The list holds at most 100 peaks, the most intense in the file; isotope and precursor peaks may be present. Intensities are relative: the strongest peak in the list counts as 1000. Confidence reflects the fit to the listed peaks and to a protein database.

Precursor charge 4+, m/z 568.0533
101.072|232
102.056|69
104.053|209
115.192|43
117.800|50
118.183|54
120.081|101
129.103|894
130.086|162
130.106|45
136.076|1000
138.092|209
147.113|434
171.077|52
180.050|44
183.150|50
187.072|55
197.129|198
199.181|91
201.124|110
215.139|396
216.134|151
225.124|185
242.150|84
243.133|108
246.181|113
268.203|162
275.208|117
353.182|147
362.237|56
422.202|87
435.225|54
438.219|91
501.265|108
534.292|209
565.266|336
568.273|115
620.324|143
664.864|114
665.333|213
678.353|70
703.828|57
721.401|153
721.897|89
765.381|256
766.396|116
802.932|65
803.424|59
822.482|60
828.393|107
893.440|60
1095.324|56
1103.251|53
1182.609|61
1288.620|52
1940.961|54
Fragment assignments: y1 = 147.113, y2 = 275.208, y3 = 362.237, y5 = 620.324, y11(2+) = 664.864, y12(2+) = 721.401, y13(2+) = 802.932, b3 = 435.225, b4 = 534.292, b5 = 665.333, b6 = 828.393, y1-18 = 129.103, y1-17 = 130.086, imm E = 102.056, imm M = 104.053, imm Y = 136.076, y1-18+i = 130.106, y12(2+)+i = 721.897
Top hit: KYE(+14.02)VMYIIRPNIDEESKK (probable, 85%)
Modified residues: methylation on E3 | Cleavages seen: 9 of 17 | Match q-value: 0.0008 | From protein: Small ribosomal subunit protein bS6 (rpsF, P21468) | Protein positions: 3-20 | Residues whose order the peaks leave open: K1-E3, I8-D13

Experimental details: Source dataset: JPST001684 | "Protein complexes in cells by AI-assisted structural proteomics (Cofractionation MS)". The sample was prepared from Bacillus subtilis subsp. subtilis str. 168. Recorded for this sample: strain: 168. Protein digestion was performed with trypsin. The data come from Q Exactive.